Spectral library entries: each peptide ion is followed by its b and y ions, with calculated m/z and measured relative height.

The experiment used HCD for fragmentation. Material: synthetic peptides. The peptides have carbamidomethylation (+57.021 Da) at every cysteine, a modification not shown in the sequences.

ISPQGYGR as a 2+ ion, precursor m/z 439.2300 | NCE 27
201.123	9	b2
232.140	1	y2
290.646	1	y5++
339.172	100	y6++
382.688	7	y7++
395.204	1	y3
452.225	21	y4
580.284	14	y5
677.337	32	y6
764.369	6	y7

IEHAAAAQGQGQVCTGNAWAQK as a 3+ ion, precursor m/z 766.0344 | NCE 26
147.113	22	y1
275.171	23	y2
346.208	31	y3
489.244	19	b10++
517.754	17	b11++
518.237	27	y9++
522.267	15	b5
532.288	17	y4
567.772	12	y10++
581.784	36	b12++
593.304	20	b6
631.318	35	b13++
660.312	11	y12++
664.341	26	b7
717.368	18	y6
774.389	43	y7
792.400	26	b8
849.421	15	b9
875.437	31	y8
882.908	25	b18++
977.480	20	b10
1035.468	100	y9
1134.536	37	y10
1162.560	15	b12
1261.628	20	b13
1262.595	16	y11
1319.616	15	y12

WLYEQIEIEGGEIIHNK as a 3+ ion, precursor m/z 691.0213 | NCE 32
147.113	24	y1
261.156	30	y2
300.171	35	b2
398.215	83	y3
434.238	28	y8++
463.234	14	b3
511.299	39	y4
624.383	24	y5
720.335	18	b5
810.447	17	y7
833.419	17	b6
867.468	100	y8
886.447	21	y15++
942.989	17	y16++
962.462	24	b7
996.511	92	y9
1109.595	58	y10
1238.638	62	y11
1351.722	23	y12

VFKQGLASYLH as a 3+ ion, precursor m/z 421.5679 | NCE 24
156.077	51	y1
247.144	10	b2
260.132	5	y4++
269.161	13	y2
295.650	6	y5++
337.205	5	b6++
372.724	2	b7++
416.240	2	b8++
432.224	11	y3
444.732	2	y8++
503.298	1	b4
508.780	65	y9++
519.256	36	y4
560.319	6	b5
582.314	100	y10++
590.293	40	y5
673.403	5	b6
703.377	2	y6
760.399	10	y7
888.457	9	y8

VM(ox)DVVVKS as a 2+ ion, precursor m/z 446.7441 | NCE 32
106.050	7	y1
234.145	81	y2
247.111	26	b2
333.213	38	y3
362.138	91	b3
397.210	26	y7++
432.282	22	y4
461.206	100	b4
531.350	12	y5
560.275	34	b5
646.377	41	y6
659.343	3	b6
793.412	41	y7

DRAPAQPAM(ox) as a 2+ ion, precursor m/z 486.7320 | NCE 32
166.053	48	y1
237.090	18	y2
256.135	2	b5++
272.135	4	b2
320.164	9	b6++
334.143	52	y3
343.172	7	b3
368.690	3	b7++
511.262	18	b5
639.321	100	b6
807.411	16	b8

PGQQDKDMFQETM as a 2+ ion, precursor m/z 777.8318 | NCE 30
150.058	87	y1
155.081	16	b2
251.106	100	y2
283.140	63	b3
380.149	19	y3
411.199	49	b4
450.698	10	b8++
508.207	19	y4
526.226	69	b5
588.261	36	b10++
652.782	39	b11++
654.321	40	b6
703.306	33	b12++
769.348	68	b7
900.388	56	b8
1029.438	18	y8
1047.456	74	b9
1175.515	49	b10
1304.558	26	b11